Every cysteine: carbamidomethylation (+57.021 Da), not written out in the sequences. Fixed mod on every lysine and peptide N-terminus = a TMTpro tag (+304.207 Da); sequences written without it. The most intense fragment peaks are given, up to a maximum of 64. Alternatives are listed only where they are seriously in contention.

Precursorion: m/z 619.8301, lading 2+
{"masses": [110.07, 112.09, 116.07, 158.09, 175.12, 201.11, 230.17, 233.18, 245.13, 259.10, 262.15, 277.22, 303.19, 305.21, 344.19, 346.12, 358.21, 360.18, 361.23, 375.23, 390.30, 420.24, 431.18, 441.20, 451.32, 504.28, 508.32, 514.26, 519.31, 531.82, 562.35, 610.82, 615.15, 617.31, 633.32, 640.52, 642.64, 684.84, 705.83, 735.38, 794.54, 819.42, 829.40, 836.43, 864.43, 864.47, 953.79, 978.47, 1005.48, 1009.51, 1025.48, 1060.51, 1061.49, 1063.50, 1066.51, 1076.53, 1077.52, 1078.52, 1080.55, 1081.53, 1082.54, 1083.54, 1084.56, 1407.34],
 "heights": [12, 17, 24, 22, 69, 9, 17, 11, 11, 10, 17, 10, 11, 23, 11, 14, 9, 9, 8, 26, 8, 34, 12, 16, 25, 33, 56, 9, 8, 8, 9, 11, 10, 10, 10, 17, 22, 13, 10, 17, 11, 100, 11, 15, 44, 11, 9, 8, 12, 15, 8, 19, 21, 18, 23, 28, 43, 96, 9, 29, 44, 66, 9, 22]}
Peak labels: 175.12 [y1] | 262.15 [y2] | 375.23 [y3] | 504.28 [y4] | 633.32 [y5] | 819.42 [y7] | 420.24 [b1] | 519.31 [b2] | 735.38 [b4] | 864.43 [b5] | 158.09 [y1-NH3] | 245.13 [y2-NH3] | 358.21 [y3-NH3] | 836.43 [a5] | 610.82 [precursor-H2O^2+] | 346.12 [SEE internal] | 112.09 [R-NH3 immonium] | 305.21 [whole tag]
Best match: DVSEELSR (confidence 99%)
Modifications: only the fixed ones | Monoisotopic mass: 1237.6475 Da | Error: -1.5 ppm | Matched intensity: 36% | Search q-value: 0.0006 | Organism: Homo sapiens | Precursor neutral mass: 1237.646 Da | Order taken from the database: none

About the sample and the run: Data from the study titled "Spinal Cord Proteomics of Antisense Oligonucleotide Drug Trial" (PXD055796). Taxonomy: Homo sapiens. Experimental condition: run type: fraction series; material: spinal cord tissue; extract: high-pH reversed-phase peptide fraction; fraction: 25. The protein sample was treated with trypsin for digestion. Fragmentation was carried out by HCD, with Orbitrap Astral as the instrument.